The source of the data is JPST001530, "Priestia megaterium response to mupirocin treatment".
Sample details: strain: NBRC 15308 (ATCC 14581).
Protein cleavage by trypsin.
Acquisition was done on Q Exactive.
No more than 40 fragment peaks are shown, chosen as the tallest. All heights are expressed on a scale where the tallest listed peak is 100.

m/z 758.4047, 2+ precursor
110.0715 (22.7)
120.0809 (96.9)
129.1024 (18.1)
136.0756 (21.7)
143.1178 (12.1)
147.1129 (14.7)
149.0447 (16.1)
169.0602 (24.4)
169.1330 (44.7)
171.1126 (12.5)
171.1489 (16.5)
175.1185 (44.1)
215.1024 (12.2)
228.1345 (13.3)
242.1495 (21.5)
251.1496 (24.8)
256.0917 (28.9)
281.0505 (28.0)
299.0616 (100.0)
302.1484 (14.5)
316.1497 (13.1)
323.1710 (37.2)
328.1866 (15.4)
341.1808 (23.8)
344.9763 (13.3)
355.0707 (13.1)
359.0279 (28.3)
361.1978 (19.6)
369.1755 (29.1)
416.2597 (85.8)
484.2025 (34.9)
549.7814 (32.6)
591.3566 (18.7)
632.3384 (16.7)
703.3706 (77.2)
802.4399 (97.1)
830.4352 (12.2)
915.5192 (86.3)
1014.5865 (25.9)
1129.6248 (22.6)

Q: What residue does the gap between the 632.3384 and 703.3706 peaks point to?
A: The separation is 71.0322, consistent with alanine (A) at residue mass 71.0371.

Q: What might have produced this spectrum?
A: EGSIDVLVATDVAAR
ID confidence: 99%

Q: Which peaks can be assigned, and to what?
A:
mz,ion
802.44,y8
915.52,y9
416.26,y4
703.37,y7
175.12,y1
484.20,b5-H2O
369.18,b4-H2O
256.09,b3-H2O
1014.59,y10
169.06,b2-H2O
1129.62,y11
242.15,internal-VAA
632.34,y6
328.19,internal-IDV
316.15,internal-SID
171.11,internal-VA
215.10,internal-DV
143.12,internal-VA-CO

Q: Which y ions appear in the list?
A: y1, y4, y6, y7, y8, y9, y10 and y11.

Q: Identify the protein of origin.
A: DEAD-box ATP-dependent RNA helicase CshA (cshA, A0A0B6AW52), residues 288 to 302.